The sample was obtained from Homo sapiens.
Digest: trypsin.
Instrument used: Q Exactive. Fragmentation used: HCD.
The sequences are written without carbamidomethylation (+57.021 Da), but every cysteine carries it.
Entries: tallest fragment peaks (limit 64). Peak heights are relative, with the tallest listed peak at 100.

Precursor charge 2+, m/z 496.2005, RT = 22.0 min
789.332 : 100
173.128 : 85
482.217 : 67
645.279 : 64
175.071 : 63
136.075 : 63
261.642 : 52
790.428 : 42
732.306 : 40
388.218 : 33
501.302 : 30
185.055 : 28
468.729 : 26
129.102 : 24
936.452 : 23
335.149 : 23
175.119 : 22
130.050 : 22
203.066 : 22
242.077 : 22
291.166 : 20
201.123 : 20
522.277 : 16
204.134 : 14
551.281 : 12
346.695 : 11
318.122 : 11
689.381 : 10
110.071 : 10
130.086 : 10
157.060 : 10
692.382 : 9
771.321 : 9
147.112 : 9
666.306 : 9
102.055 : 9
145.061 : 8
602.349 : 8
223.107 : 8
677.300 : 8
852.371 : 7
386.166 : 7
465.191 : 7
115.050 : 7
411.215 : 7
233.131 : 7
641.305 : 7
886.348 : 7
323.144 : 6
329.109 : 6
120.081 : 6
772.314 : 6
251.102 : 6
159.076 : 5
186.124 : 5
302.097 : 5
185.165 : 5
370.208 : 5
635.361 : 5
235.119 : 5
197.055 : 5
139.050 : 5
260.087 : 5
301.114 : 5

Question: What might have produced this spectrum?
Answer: DSGSYFCR, 99%

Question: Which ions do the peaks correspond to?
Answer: 175.119 -> y1 +R, 335.149 -> y2 +C, 482.217 -> y3 +F, 645.279 -> y4 +Y, 323.144 -> y4++, 732.306 -> y5 +S, 789.332 -> y6 +G, 203.066 -> b2 +DS, 260.087 -> b3 +G, 318.122 -> y2-NH3, 465.191 -> y3-NH3, 771.321 -> y6-H2O, 772.314 -> y6-NH3, 386.166 -> y6-H2O++, 185.055 -> b2-H2O, 242.077 -> b3-H2O, 329.109 -> b4-H2O, 175.071 -> a2, 145.061 -> internal SG, 223.107 -> internal SY-CO, 251.102 -> internal SY, 120.081 -> Imm-F, 136.075 -> Imm-Y
Looks chimeric with: SITSTPLSGK (2+, m/z 495.78): 147.112 -> y1, 201.123 -> b2, 204.134 -> y2, 291.166 -> y3, 501.302 -> y5, 602.349 -> y6, 689.381 -> y7, 790.428 -> y8